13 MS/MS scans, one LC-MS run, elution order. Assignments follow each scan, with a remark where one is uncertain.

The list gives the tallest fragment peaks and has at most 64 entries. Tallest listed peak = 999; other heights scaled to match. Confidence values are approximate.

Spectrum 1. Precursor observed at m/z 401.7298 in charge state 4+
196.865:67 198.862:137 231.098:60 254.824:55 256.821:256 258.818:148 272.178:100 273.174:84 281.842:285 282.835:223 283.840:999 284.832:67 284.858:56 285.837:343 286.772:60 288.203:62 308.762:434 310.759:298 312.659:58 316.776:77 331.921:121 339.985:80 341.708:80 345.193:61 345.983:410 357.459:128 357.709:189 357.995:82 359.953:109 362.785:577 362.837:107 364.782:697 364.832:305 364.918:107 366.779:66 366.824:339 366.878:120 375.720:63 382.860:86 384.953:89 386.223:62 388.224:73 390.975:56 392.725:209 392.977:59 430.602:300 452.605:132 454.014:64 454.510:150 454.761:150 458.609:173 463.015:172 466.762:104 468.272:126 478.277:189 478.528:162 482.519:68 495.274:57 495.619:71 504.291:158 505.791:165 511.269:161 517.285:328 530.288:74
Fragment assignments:
| m/z | ion |
|---|---|
| 231.098 | b2 |
| 273.174 | y4^2 |
| 288.203 | y2 |
| 345.193 | y9^3 |
| 458.609 | y12^3 |
| 466.762 | y8^2 |
| 517.285 | y9^2 |
| 530.288 | b10^2 |
Putative IDs:
  TEKLVTSKGDKELR, probability 70%

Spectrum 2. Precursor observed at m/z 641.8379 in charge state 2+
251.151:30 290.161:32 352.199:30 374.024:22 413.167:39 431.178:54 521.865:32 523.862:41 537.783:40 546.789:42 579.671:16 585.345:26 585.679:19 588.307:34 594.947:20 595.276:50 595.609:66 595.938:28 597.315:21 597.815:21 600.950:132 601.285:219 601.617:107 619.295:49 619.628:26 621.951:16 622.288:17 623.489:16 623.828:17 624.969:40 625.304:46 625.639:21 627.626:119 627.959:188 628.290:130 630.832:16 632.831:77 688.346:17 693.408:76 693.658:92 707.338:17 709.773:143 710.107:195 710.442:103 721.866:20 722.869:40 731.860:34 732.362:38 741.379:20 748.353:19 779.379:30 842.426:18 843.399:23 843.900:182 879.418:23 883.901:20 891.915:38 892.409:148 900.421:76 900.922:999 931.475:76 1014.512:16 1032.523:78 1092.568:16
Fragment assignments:
| m/z | ion |
|---|---|
| 251.151 | b2 |
| 352.199 | b3 |
| 537.783 | b10-18^2 |
| 546.789 | b10^2 |
| 588.307 | b11-18^2 |
| 597.315 | b11^2 |
| 597.815 | b11^2 iso1 |
| 632.831 | parent-18^2 |
| 688.346 | y7-17 |
| 707.338 | b6 |
| 931.475 | y9 |
| 1014.512 | y10-18 |
| 1032.523 | y10 |
| 1092.568 | b10 |
Putative IDs:
  HLTPEEKSAVTA, probability 90%
Organism: Homo sapiens

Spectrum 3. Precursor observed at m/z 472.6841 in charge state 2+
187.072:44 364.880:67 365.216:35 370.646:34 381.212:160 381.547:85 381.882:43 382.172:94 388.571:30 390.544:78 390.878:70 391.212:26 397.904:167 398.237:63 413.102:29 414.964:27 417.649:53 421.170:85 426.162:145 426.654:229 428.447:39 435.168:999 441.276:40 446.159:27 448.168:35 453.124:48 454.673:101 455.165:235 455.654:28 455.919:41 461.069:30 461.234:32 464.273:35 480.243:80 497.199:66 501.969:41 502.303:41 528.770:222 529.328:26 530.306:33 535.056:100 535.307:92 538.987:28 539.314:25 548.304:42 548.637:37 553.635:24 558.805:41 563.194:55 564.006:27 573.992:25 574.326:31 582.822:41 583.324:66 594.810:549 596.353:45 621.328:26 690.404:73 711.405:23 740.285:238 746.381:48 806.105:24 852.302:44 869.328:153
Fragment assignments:
| m/z | ion |
|---|---|
| 187.072 | y2-18 |
| 382.172 | b4 |
| 448.168 | y4 |
| 497.199 | b5 |
| 563.194 | y5 |
| 740.285 | b7 |
| 852.302 | b8-17 |
| 869.328 | b8 |
Putative IDs:
  [-17.0265]-QGVNDNEEG, probability 90%
Organism: Homo sapiens

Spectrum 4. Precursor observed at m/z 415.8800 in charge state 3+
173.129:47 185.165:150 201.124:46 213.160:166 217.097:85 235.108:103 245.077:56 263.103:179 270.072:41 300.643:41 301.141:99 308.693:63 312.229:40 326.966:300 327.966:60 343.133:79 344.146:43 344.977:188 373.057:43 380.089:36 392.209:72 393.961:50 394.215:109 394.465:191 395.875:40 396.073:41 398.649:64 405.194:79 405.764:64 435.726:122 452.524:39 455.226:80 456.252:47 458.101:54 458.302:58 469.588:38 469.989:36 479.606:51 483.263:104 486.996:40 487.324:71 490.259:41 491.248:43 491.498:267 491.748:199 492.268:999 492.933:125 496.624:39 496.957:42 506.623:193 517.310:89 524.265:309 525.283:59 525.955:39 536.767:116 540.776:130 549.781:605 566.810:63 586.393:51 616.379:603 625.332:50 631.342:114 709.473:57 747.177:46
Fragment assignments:
| m/z | ion |
|---|---|
| 235.108 | a2 |
| 263.103 | b2 |
| 300.643 | b5^2 |
| 392.209 | y8^2 |
| 435.726 | y9^2 |
| 483.263 | y10-18^2 |
| 492.268 | y10^2 |
| 540.776 | y11-18^2 |
| 549.781 | y11^2 |
Putative IDs:
  FDLSHGSAQVKG, probability 90%

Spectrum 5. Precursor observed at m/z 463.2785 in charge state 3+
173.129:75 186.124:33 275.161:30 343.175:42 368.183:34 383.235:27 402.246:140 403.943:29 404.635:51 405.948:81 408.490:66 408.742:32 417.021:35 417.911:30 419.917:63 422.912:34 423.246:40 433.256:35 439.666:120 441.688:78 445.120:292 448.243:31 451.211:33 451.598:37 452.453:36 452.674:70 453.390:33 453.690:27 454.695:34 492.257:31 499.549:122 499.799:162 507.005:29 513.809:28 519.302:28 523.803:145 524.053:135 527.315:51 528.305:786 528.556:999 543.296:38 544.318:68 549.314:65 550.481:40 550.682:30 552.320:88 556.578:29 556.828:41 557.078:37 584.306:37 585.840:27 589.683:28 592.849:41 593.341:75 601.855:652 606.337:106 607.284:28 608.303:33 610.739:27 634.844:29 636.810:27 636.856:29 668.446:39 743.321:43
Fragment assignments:
| m/z | ion |
|---|---|
| 186.124 | b2 |
| 275.161 | y5^2 |
| 383.235 | b8-17^2 |
| 402.246 | y4 |
| 549.314 | y5 |
| 552.320 | y11^2 |
| 593.341 | y12-17^2 |
| 601.855 | y12^2 |
| 606.337 | y6 |
| 668.446 | b7 |
Putative IDs:
  GKVKVGVNGFGRIG, probability 90%
Organism: Homo sapiens

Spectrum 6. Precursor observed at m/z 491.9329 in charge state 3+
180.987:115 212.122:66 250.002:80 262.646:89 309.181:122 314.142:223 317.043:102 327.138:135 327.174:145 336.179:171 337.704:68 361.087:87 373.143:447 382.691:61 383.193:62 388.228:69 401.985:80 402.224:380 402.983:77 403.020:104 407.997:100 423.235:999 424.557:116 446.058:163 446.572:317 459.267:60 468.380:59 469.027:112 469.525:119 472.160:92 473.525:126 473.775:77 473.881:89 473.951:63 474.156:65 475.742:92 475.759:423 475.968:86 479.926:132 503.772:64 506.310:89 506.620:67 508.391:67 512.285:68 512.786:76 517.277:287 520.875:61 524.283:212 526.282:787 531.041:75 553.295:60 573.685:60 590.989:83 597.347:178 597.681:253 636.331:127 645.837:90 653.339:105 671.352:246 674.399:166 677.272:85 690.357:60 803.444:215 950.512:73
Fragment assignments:
| m/z | ion |
|---|---|
| 212.122 | y4^2 |
| 262.646 | y5^2 |
| 327.174 | y6-18^2 |
| 336.179 | y6^2 |
| 337.704 | b7^2 |
| 402.224 | b8^2 |
| 423.235 | y4 |
| 475.742 | y9-18^2 |
| 475.759 | b9^2 |
| 506.310 | b5 |
| 517.277 | b10-18^2 |
| 524.283 | y5 |
| 526.282 | b10^2 |
| 636.331 | y12-18^2 |
| 653.339 | y6-18 |
| 671.352 | y6 |
| 674.399 | b7 |
| 803.444 | b8 |
| 950.512 | b9 |
Putative IDs:
  LAAHLPAEFTPAVH, probability 90%
Organism: Homo sapiens

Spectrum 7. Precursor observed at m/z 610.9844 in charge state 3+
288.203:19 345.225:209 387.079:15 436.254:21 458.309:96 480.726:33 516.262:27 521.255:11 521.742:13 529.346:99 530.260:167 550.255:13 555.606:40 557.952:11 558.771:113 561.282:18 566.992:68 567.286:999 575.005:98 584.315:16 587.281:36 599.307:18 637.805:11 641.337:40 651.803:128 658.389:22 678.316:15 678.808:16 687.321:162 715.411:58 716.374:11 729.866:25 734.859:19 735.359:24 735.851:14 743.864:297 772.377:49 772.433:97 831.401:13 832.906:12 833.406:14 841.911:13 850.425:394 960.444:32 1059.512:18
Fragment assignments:
| m/z | ion |
|---|---|
| 288.203 | y2 |
| 458.309 | y4 |
| 521.255 | b9-18^2 |
| 521.742 | b9-17^2 |
| 529.346 | y5 |
| 530.260 | b9^2 |
| 587.281 | b10^2 |
| 651.803 | b11^2 |
| 658.389 | y6 |
| 678.316 | b12-18^2 |
| 678.808 | b12-17^2 |
| 687.321 | b12^2 |
| 772.377 | b14^2 |
| 772.433 | y7 |
| 831.401 | b7 |
| 1059.512 | b9 |
Putative IDs:
  EDM[+15.9949]IRLGDLNEAGILR, probability 85%
Organism: Homo sapiens

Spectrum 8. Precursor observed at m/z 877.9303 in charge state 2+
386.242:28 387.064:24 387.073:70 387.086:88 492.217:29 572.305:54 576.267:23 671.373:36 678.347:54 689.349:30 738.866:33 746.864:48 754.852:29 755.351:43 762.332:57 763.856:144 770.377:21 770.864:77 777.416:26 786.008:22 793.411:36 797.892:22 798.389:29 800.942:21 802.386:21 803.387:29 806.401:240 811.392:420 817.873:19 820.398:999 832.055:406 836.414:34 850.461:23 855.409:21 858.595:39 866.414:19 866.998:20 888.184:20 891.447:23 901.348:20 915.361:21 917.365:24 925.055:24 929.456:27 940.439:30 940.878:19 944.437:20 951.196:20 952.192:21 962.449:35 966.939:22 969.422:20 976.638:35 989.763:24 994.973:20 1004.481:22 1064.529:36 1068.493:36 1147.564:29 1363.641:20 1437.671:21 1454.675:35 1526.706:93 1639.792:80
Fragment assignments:
| m/z | ion |
|---|---|
| 386.242 | int TVGK |
| 576.267 | b5 |
| 754.852 | b14-18^2 |
| 755.351 | b14-18^2 iso1 |
| 762.332 | b7 |
| 763.856 | b14^2 |
| 793.411 | y7 |
| 811.392 | b15-18^2 |
| 820.398 | b15^2 |
| 944.437 | b9-18 |
| 962.449 | b9 |
| 1147.564 | b11 |
| 1363.641 | b13 |
| 1526.706 | b14 |
| 1639.792 | b15 |
Putative IDs:
  FDDVVGETVGKTDYIP, probability 90%
Organism: Homo sapiens

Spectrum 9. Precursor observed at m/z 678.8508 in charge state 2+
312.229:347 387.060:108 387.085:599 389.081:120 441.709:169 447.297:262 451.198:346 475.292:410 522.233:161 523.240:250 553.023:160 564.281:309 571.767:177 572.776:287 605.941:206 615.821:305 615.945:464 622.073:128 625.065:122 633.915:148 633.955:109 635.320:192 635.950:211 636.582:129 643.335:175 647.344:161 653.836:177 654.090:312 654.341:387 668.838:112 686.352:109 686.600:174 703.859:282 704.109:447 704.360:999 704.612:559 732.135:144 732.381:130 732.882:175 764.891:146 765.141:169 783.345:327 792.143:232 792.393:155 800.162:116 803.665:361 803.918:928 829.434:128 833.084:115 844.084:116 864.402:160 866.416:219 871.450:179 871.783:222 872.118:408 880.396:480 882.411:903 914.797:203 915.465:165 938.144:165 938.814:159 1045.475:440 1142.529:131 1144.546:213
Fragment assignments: none made
Putative IDs: no peptide assigned

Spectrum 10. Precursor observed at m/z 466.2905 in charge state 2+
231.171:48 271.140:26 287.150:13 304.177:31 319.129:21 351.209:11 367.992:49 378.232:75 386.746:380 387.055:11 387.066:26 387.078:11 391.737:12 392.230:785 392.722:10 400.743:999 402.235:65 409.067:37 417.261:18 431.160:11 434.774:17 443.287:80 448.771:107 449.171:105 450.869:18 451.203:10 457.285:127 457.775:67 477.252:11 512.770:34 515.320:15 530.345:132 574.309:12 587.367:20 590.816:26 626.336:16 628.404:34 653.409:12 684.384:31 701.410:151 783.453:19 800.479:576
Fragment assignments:
| m/z | ion |
|---|---|
| 231.171 | y2 |
| 271.140 | int GNV |
| 287.150 | b2-17 |
| 304.177 | b2 |
| 351.209 | b6^2 |
| 391.737 | b7-18^2 |
| 392.230 | b7-17^2 |
| 400.743 | b7^2 |
| 402.235 | y4 |
| 417.261 | b3 |
| 457.285 | parent-18^2 |
| 457.775 | parent-17^2 |
| 515.320 | y5 |
| 530.345 | b4 |
| 587.367 | b5 |
| 628.404 | y6 |
| 684.384 | b6-17 |
| 701.410 | b6 |
| 783.453 | b7-17 |
| 800.479 | b7 |
Putative IDs:
  FRLLGNVL, probability 99%

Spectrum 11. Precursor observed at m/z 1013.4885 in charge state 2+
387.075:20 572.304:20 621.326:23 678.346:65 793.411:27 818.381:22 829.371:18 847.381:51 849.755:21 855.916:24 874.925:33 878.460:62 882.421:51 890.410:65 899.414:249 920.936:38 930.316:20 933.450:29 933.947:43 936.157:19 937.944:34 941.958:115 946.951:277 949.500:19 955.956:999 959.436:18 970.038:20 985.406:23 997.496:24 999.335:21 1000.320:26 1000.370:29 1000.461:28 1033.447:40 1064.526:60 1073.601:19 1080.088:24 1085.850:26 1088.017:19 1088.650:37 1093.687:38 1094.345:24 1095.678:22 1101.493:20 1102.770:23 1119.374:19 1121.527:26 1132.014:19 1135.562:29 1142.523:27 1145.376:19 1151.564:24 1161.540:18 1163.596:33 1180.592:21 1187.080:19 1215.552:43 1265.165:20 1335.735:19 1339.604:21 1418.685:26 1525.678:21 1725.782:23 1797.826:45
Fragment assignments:
| m/z | ion |
|---|---|
| 793.411 | y7 |
| 829.371 | b8-18 |
| 847.381 | b8 |
| 890.410 | b17-18^2 |
| 899.414 | b17^2 |
| 946.951 | b18-18^2 |
| 955.956 | b18^2 |
| 1033.447 | b10 |
| 1215.552 | b12-18 |
| 1418.685 | b14 |
| 1797.826 | b17 |
Putative IDs:
  AEAFDDVVGETVGKTDYIP, probability 90%
Organism: Homo sapiens

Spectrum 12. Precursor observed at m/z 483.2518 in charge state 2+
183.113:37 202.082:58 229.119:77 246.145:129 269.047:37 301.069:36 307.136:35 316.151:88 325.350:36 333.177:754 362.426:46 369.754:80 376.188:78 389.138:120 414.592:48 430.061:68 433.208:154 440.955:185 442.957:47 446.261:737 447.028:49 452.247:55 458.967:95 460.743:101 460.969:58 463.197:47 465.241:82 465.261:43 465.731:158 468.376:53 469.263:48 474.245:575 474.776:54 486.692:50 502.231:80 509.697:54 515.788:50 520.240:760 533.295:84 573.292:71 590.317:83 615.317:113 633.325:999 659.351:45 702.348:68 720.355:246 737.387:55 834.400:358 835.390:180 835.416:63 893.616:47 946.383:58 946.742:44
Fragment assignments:
| m/z | ion |
|---|---|
| 202.082 | int SN |
| 229.119 | b2 |
| 246.145 | y2 |
| 316.151 | y3-17 |
| 333.177 | y3 |
| 376.188 | b3 |
| 433.208 | b4 |
| 446.261 | y4 |
| 474.245 | parent-18^2 |
| 502.231 | b5-18 |
| 520.240 | b5 |
| 533.295 | y5 |
| 573.292 | y6-17 |
| 590.317 | y6 |
| 615.317 | b6-18 |
| 633.325 | b6 |
| 702.348 | b7-18 |
| 720.355 | b7 |
| 737.387 | y7 |
| 834.400 | b8 |
| 835.390 | y8-17 |
Putative IDs:
  LDFGSLSNL, probability 99%
Organism: Homo sapiens

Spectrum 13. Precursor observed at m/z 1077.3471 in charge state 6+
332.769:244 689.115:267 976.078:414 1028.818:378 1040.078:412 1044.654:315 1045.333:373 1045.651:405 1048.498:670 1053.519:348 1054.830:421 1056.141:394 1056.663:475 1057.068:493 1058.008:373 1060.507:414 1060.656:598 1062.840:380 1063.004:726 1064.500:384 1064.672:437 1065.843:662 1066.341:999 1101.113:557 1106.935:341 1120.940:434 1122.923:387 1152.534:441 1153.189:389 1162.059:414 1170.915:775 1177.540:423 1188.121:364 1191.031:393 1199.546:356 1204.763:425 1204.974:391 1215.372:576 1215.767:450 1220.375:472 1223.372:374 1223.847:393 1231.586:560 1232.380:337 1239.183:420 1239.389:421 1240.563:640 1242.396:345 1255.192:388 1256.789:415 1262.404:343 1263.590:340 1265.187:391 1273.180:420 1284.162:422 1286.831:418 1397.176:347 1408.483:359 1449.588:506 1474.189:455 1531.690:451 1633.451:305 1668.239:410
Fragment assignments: none made
Putative IDs: none found

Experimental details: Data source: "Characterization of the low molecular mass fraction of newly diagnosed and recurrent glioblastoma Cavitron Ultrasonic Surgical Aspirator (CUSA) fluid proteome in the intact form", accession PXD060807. In terms of species, the sample is from Homo sapiens. Pilot peptidomic study of the low molecular mass (<10 kDa) fraction of ultrasonic surgical aspirator (CUSA) fluid from newly diagnosed and recurrent glioblastoma. Fluid was pooled by tumor state and collection zone: tumor core, the 5-ALA fluorescent periphery and the non-fluorescent periphery. Each of the six pools was analysed intact by LC-MS in technical triplicate. Conditions of this sample: material: CUSA fluid from 5-ALA positive periphery; clinical group: newly diagnosed glioblastoma; extract: <10 kDa filtrate, intact peptides (FASP); pooling: pooled across patients. No enzymatic digestion preceded the measurement of these peptides. The peptides were measured on LTQ Orbitrap Elite.